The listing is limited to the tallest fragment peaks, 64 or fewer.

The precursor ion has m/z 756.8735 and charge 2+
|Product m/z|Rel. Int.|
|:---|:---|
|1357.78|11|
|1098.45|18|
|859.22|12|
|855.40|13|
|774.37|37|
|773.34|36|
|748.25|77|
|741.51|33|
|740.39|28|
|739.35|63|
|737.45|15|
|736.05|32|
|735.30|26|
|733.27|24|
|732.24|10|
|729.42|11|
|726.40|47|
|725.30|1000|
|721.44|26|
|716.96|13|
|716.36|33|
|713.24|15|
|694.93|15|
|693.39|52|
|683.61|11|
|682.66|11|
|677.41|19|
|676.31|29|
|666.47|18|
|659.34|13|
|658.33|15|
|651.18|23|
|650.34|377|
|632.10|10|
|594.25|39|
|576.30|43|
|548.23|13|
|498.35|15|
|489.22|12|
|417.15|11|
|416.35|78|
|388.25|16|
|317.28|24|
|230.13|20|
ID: (+229.16)-ADLEDM(+15.99)C(+57.02)GK(+229.16) [fairly confident, 90%]
Chemical formula: C56[13C]8H107N13[15N]2O22S2
Theoretical neutral mass: 1511.7366 Da
Matched intensity: 3%
Backbone bonds with an ion: 1 of 8
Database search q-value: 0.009
Protein match: Xanthine dehydrogenase/oxidase (Xdh, P22985)
Location: 529-537
Observed mass: 1511.732 Da
Stretches of unproven order: A1-D5, M6-K9
What each peak is:
576.30: y3-NH3
773.34: b5

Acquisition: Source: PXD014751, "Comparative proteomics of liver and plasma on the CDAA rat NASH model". Biological source: Rattus norvegicus. Experimental condition: strain: Han Wistar (RjHan:WI); time: 12 weeks on diet; diet: CDAA and CSAA animals mixed in one TMT plex. Proteins were digested with trypsin. Instrument and fragmentation method: Orbitrap Fusion Lumos, CID. The fragment scans are low resolution (about ±0.5 m/z).